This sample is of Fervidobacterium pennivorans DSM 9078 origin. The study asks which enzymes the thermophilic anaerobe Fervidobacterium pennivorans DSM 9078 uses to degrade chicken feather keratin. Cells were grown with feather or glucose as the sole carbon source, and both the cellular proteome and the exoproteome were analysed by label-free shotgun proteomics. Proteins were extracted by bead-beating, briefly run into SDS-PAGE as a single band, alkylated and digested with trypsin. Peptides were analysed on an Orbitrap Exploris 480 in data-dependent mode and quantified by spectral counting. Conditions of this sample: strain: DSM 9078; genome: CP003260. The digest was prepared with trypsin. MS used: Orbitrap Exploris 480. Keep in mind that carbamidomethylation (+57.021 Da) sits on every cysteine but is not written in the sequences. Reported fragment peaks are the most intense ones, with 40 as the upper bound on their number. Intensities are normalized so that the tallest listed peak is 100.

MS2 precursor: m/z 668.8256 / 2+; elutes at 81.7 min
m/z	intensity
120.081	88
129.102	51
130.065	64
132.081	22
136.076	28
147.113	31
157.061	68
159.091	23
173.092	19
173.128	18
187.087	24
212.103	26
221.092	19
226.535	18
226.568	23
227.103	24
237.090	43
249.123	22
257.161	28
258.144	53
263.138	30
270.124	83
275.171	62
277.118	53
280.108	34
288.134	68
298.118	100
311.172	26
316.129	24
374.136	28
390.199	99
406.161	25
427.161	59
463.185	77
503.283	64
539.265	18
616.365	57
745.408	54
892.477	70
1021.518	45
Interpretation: EWEFEIIDQK
Confidence: 0.99
Also possible: n/a
Calculated mass: 1335.6347 Da
Error: +1.5 ppm
Intensity explained: 61%
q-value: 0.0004
Protein match: Family 31 glycosyl hydrolase, alpha-glucosidase (Ferpe_1831, H9UED9)
Protein positions: 692-701
Organism: Fervidobacterium pennivorans
Precursor neutral mass: 1335.637 Da
Stretches of unproven order: E1-W2
Marked peaks:
mz,ion
120.08,immonium F
129.10,y1-18
147.11,y1
159.09,immonium W
249.12,internal EF-28
257.16,y2-18
258.14,y2-17
275.17,y2
277.12,internal EF
288.13,a2
298.12,b2-18
316.13,b2
390.20,y3
406.16,internal EFE
427.16,b3-18
503.28,y4
616.37,y5
745.41,y6
892.48,y7
1021.52,y8